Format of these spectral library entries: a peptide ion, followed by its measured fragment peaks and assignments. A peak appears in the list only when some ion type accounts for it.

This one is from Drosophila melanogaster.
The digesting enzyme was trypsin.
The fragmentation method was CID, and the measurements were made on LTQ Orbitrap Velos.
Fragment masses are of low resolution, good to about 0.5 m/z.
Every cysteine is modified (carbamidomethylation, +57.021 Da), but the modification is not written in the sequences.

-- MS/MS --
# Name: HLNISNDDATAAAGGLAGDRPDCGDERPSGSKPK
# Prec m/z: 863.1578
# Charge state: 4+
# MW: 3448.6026
1. 347.3 7 b3-18
2. 493.5 29 y9(2+)
3. 659.5 16 y12(2+)
4. 794.4 6 b7
5. 929.5 10 y17(2+)
6. 965.0 13 y18(2+)
7. 985.6 28 y9
8. 986.5 10 y9 13C
9. 991.6 34 y30(3+)
10. 1029.2 26 y31(3+)
11. 1050.1 30 y20(2+)
12. 1067.2 100 b22(2+)
13. 1069.7 61 b32(3+) or y21-18(2+)
14. 1078.6 46 y21(2+)
15. 1105.2 38 y33(3+) or y22-18(2+)
16. 1114.2 36 y22(2+)
17. 1140.6 12 y11-17 or y23-18(2+)
18. 1149.8 29 y23(2+)
19. 1185.3 17 y24(2+)
20. 1233.1 33 b25(2+)
21. 1235.8 13 y25(2+)
22. 1271.1 10 y26(2+)
Conf.: 99%

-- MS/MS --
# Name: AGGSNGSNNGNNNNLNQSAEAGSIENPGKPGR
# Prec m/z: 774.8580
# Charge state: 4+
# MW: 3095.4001
1. 556.5 9 y11(2+)
2. 592.0 15 y12(2+)
3. 656.5 18 y13(2+)
4. 685.4 11 y20(3+)
5. 692.0 29 y14(2+)
6. 693.5 27 b15(2+)
7. 735.5 47 y15(2+)
8. 799.7 19 y16(2+)
9. 856.7 100 y17(2+)
10. 913.1 35 y18(2+)
11. 970.1 19 y19(2+)
Conf.: 99%

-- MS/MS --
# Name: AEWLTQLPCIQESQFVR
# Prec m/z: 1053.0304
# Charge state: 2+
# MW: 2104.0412
1. 387.3 2 b3
2. 500.3 2 b4
3. 601.4 2 b5
4. 636.4 2 y5
5. 711.4 3 b6-18
6. 712.5 2 b6-18 13C
7. 729.5 5 b6
8. 730.5 1 b6 13C
9. 765.5 3 y6
10. 766.6 1 y6 13C
11. 824.5 10 b7-18
12. 842.5 15 b7
13. 843.6 5 b7 13C
14. 893.5 8 y7
15. 894.6 3 y7 13C
16. 953.2 3 y15(2+)
17. 1006.5 2 y8
18. 1212.5 3 b10
19. 1213.7 2 b10 13C
20. 1246.7 2 y10-17
21. 1247.6 2 y10-17 13C
22. 1263.7 100 y10
23. 1264.6 57 y10 13C
24. 1376.7 18 y11
25. 1377.7 13 y11 13C
26. 1469.7 1 b12
27. 1504.8 4 y12
28. 1505.9 3 y12 13C
29. 1605.8 4 y13
30. 1606.8 4 y13 13C
31. 1931.0 2 b16
32. 1932.0 2 b16 13C
Conf.: 99%